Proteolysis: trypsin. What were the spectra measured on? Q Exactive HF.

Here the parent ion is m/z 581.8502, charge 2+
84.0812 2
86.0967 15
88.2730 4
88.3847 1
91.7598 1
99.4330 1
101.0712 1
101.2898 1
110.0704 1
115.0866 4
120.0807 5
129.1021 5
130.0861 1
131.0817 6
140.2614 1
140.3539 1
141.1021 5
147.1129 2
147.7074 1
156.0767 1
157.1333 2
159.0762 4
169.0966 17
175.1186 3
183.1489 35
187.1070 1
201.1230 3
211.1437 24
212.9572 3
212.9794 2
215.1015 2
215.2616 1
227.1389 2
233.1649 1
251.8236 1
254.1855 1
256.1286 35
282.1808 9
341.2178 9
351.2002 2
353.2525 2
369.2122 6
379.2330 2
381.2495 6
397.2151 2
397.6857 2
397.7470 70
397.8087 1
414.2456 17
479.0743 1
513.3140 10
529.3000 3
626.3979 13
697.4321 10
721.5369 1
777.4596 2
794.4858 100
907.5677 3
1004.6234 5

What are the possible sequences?
SAPLPAIVPAAR
Confidence in the match: very high

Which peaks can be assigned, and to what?
- y8, 794.49
- y8++, 397.75
- b3, 256.13
- int. PL-CO, 183.15
- int. PL, 211.14
- y4, 414.25
- int. AP, 169.10
- imm. L/I, 86.10
- y6, 626.40
- y5, 513.31
- y7, 697.43
- int. APL, 282.18
- a4, 341.22
- int. PAIV, 381.25
- a2, 131.08
- b4, 369.21
- y10, 1004.62
- int. AP-CO, 141.10
- b2, 159.08
- y1, 175.12
- y9, 907.57
- y8-NH3, 777.46
- b4-H2O, 351.20
- y4-NH3, 397.22
- int. APLP, 379.23

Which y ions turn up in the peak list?
y1, y4, y5, y6, y7, y8, y9 and y10.